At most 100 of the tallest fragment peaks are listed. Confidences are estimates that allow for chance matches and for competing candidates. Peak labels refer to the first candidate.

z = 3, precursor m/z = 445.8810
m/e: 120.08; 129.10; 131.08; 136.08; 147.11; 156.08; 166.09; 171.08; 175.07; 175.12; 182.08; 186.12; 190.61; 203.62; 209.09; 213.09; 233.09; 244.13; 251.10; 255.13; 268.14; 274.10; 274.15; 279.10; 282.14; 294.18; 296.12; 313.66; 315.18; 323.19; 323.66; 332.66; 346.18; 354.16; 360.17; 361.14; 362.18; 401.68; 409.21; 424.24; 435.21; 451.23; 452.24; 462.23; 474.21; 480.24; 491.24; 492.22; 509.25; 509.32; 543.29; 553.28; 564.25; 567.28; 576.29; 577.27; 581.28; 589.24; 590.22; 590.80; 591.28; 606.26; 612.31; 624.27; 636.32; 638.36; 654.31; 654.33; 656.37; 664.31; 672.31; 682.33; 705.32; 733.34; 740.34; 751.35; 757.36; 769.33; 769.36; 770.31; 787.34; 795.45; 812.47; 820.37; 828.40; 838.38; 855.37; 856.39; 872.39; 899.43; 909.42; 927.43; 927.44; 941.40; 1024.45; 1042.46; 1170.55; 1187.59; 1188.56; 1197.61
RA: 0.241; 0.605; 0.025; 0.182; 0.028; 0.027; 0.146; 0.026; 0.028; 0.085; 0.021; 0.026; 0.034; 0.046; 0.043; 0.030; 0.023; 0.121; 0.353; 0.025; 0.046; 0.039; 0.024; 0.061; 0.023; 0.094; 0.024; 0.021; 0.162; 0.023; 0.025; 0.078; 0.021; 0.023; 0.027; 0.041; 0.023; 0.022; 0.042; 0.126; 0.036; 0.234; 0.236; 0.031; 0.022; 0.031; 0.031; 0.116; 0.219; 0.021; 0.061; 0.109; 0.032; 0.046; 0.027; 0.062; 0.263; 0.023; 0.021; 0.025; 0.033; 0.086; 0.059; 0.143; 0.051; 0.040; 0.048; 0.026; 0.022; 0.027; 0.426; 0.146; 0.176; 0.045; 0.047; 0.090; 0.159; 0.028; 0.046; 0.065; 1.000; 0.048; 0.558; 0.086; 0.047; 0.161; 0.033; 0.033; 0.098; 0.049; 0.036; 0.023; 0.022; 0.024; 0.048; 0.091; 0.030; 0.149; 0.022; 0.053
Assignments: 120.08 = F immonium, 131.08 = a2, 166.09 = y1, 274.10 = int(SAD), 282.14 = b5-H2O(2+), 294.18 = y2, 315.18 = b3, 332.66 = b6-H2O(2+), 361.14 = int(SSAD), 409.21 = y3, 424.24 = a4, 452.24 = b4, 462.23 = y4-H2O, 480.24 = y4, 553.28 = a5, 564.25 = b5-NH3, 567.28 = y5, 581.28 = b5, 654.31 = y6, 654.33 = a6, 664.31 = b6-H2O, 682.33 = b6, 751.35 = b7-H2O, 769.36 = b7, 828.40 = a8, 838.38 = b8-H2O, 856.39 = b8, 899.43 = a9, 909.42 = b9-H2O, 927.43 = b9, 1024.45 = b10-H2O, 1042.46 = b10, 1170.55 = b11
Possible peptides: {"TGRHETSSADKF": 0.99}
PTMs: none
Calculated mass: 1334.6215 Da
Precursor error: -0.2 ppm
Intensity explained: 29%
Cleavages seen: 9 of 11
Observed mass: 1334.621 Da
Order not fixed by the main ion series: T1-R3

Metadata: Source species: Caenorhabditis elegans. Recorded for this sample: strain: syp-4::ha(ie29); gfp::cosa-1(meIs8); genotype: HA-tagged SYP-4, GFP-tagged COSA-1; material: meiotic nuclei from germline; time: young adult (48 hours after L1); medium: peptone-enriched nematode growth medium with E. coli OP50; treatment: bait: anti-HA antibody (SYP-4::HA); extract: anti-HA immunoprecipitation, in-gel digestion. Proteolytic enzyme: chymotrypsin.